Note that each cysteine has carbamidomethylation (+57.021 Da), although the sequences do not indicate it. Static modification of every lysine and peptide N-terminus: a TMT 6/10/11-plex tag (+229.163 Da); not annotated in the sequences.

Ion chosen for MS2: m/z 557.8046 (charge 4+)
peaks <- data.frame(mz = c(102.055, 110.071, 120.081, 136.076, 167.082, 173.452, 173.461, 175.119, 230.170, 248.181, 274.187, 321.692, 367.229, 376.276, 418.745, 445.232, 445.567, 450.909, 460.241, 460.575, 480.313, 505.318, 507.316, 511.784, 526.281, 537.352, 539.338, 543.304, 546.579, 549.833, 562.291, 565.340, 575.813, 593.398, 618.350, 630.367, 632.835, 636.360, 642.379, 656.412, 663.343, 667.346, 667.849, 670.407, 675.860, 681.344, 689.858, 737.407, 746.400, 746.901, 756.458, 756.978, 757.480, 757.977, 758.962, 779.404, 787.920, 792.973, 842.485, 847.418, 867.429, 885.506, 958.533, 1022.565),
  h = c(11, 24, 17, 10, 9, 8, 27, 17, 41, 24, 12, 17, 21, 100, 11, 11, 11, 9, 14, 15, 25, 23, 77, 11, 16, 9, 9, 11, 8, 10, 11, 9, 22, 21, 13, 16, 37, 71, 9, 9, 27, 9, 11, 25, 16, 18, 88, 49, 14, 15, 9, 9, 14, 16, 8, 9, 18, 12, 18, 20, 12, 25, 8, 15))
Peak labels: y1 at 376.28 | y2 at 507.32 | y3 at 636.36 | y4 at 737.41 | b1 at 367.23 | b2 at 480.31 | b3 at 593.40 | b4 at 756.46 | b5 at 885.51 | b6 at 1022.57 | b6²⁺ at 511.78 | b7²⁺ at 575.81 | b8²⁺ at 632.84 | b9²⁺ at 689.86 | b9³⁺ at 460.24 | b10²⁺ at 746.40 | y3-H2O at 618.35 | y9-H2O²⁺ at 663.34 | b9-NH3²⁺ at 681.34 | b11-H2O²⁺ at 787.92 | imm(E) at 102.06 | imm(H) at 110.07 | imm(Y) at 136.08 | intact tag at 230.17 | b9³⁺ 13C at 460.58 | b10²⁺ 13C at 746.90
Interpretation: HLLYEHQNNLTEMK, 99%
Formula: C93[13C]8H160N24[15N]2O28S
Bond coverage: 13 of 13
Protein match: Dynein regulatory complex subunit 4 (GAS8, O95995)
Position in protein: 104-117
Taxon: Homo sapiens
Observed mass: 2227.189 Da

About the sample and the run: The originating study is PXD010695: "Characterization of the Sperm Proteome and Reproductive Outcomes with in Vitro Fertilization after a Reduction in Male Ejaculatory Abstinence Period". This one is from Homo sapiens. Experimental condition: material: sperm from semen; clinical group: normal. Cleavage enzyme: trypsin. The instrument in this experiment was Orbitrap Fusion; ions were fragmented by HCD.